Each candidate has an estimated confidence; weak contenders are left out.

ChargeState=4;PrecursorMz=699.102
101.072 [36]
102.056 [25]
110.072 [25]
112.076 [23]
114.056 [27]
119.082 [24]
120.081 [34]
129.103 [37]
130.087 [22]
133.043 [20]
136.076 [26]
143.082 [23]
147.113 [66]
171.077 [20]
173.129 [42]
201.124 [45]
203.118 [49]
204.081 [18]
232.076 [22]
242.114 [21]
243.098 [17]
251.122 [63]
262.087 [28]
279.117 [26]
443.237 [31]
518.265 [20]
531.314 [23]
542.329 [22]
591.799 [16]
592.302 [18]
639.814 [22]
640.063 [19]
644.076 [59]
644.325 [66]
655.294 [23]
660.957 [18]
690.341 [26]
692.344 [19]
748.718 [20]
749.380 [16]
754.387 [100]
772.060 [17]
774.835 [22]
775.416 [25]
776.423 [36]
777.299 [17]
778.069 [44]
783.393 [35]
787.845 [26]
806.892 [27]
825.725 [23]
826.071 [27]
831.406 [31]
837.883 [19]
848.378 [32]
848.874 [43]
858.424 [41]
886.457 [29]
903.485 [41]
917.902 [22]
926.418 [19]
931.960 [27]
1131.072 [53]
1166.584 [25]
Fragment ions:
147.11 y1 +K
531.31 y5
692.34 y12^2+
806.89 y14^2+ +TQ
931.96 y16^2+ +HI
1131.07 y20^2+
754.39 y20^3+
1166.58 y21^2+ +A
778.07 y21^3+
831.41 y22^3+ +C[+57.0215]
201.12 b2 +IS
129.10 y1-H2O
130.09 y1-NH3
173.13 a2
101.07 Imm-Q
102.06 Imm-E
110.07 Imm-H
133.04 Imm-C(cam)
Peptide matches:
- ISTC[+57.0215]APSTLHITQN[+0.9840]TEQELHSPTVK - 45%
- ISTC[+57.0215]APSTLHITQNTEQ[+0.9840]ELHSPTVK - 35%
- ISTC[+57.0215]APSTLHITQ[+0.9840]NTEQELHSPTVK - 5%
Measured neutral mass: 2792.379 Da

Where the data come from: The sample is from Homo sapiens. Experimental condition: material: colorectal tissue, microdissected cells (FFPE); clinical group: adenoma. Digest: trypsin. Fragmented using HCD.